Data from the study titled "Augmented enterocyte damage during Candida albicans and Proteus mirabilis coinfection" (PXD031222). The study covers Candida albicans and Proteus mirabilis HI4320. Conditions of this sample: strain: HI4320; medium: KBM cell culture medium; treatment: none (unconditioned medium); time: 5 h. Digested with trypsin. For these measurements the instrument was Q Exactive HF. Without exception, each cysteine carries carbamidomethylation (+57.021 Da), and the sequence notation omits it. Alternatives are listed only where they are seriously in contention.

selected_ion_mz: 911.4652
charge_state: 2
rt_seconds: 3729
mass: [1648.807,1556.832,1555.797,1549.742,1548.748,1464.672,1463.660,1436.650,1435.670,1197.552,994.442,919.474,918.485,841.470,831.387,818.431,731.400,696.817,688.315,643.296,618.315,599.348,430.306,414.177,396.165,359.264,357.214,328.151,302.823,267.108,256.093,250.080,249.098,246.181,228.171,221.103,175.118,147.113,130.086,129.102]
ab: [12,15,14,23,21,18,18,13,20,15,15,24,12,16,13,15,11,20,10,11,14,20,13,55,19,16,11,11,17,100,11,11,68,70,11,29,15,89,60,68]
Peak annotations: 147.113: y1 +K, 246.181: y2 +V, 359.264: y3 +L, 430.306: y4 +A, 1555.797: y13, 267.108: b2 +EH, 414.177: b3 +F, 831.387: b6 +FNR, 994.442: b7 +Y, 696.817: b11 2+, 1463.660: b12 +A, 129.102: y1-H2O, 130.086: y1-NH3, 228.171: y2-H2O, 357.214: y7-H2O 2+, 249.098: b2-H2O, 396.165: b3-H2O, 688.315: b11-NH3 2+, 1435.670: a12, 328.151: int. PET, 1464.672: b12 iso1
Candidate peptides:
- EHFFNRYPETAALVK	high, 99%
Mods: none
Chemical formula: C85H124N22O23
Mass error: -2.8 ppm
Matched intensity: 70%
Bonds covered: 8 of 14
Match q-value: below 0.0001
Protein: Pyruvate dehydrogenase E1 component (aceE, B4F0Y8)
Precursor neutral mass: 1820.916 Da
Residues the ladder does not order: E1-H2, F4-R6, P8-A11